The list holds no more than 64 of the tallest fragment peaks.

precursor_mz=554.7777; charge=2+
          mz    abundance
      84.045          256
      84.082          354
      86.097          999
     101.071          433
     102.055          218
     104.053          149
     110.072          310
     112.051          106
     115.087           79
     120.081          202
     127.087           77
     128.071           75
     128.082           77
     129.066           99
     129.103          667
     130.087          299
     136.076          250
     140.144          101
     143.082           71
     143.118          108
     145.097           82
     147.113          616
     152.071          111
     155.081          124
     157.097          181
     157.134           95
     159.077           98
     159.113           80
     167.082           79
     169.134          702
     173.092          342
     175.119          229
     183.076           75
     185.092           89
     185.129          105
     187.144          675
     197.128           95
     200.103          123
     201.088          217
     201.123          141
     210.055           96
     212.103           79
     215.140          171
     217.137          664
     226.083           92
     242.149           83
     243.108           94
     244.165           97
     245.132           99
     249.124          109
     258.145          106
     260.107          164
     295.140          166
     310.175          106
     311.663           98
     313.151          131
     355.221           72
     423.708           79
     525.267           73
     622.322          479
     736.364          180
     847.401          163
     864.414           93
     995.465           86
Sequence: IMQNPSQYK - 0.99
PTMs: none
Calculated mass: 1107.5383 Da
Mass error: +2.3 ppm
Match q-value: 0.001
Source protein: Small ribosomal subunit protein uS13 (rps-18, O18240)
Protein positions: 70-78
Species: Caenorhabditis elegans
Precursor neutral mass: 1107.541 Da
Peptide ends: one end was not made by the enzyme
Order not shown by the fragments: S6-Q7
Annotation:
ion	m/z
Imm-L/I	86.097
y1-H2O	129.103
a2	217.137
y1	147.113
y5	622.322
Imm-Q	101.071
Imm-K-NH3	84.082
y1-NH3	130.087
Imm-Q-NH3	84.045
Imm-Y	136.076
y6	736.364
int(PSQ-H2O)	295.140
y7-NH3	847.401
Imm-M	104.053
int(PSQ)	313.151
y2	310.175
b2	245.132
y5^2+	311.663
y7	864.414
y8	995.465
y7-H2O^2+	423.708
y4	525.267

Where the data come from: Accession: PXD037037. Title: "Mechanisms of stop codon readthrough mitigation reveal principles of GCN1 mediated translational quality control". Species listed for the study: Caenorhabditis elegans and Homo sapiens. Proteolytic enzyme: trypsin. For these measurements the instrument was Q Exactive HF and fragmentation was done by HCD.